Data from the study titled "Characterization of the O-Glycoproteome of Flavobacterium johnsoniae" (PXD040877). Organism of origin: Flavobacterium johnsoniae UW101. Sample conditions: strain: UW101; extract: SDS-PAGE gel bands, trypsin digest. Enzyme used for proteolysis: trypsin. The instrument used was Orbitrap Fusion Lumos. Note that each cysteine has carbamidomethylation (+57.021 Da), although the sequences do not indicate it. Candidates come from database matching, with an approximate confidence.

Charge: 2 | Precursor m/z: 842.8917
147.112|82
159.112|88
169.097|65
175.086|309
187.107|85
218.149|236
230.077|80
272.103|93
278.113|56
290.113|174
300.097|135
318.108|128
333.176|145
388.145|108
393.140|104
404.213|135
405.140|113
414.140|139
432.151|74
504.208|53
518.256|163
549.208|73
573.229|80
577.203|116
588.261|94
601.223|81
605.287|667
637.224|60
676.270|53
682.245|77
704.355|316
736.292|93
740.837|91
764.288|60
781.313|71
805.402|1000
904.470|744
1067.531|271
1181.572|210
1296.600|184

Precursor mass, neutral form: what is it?
Subtract 1.00728 from the m/z and multiply the result by 2: 1683.769 Da.

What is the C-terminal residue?
Lysine, K.

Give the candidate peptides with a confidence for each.
VSW(+15.99)DNYVTVSNADAK
P(correct): 90%

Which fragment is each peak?
- y8, 805.402
- y9, 904.470
- y6, 605.287
- y7, 704.355
- y10, 1067.531
- y2, 218.149
- y11, 1181.572
- y12, 1296.600
- internal SW(+15.99), 290.113
- y5, 518.256
- y3, 333.176
- y4, 404.213
- internal W(+15.99)D, 318.108
- internal SW(+15.99)D, 405.140
- internal SNAD, 388.145
- internal DNY, 393.140
- y6-NH3, 588.261
- internal SW(+15.99)-H2O, 272.103
- y13-H2O++, 740.837
- a2, 159.112
- b2, 187.107
- y1, 147.112
- b5-NH3, 601.223
- internal DN, 230.077
- internal W(+15.99)DN, 432.151
- b6, 781.313
- b2-H2O, 169.097
- b6-NH3, 764.288
- internal NY, 278.113
- b4, 504.208

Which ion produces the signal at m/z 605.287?
Peak at m/z 605.287, assigned y6: the last 6 residues (SNADAK), charge 1+.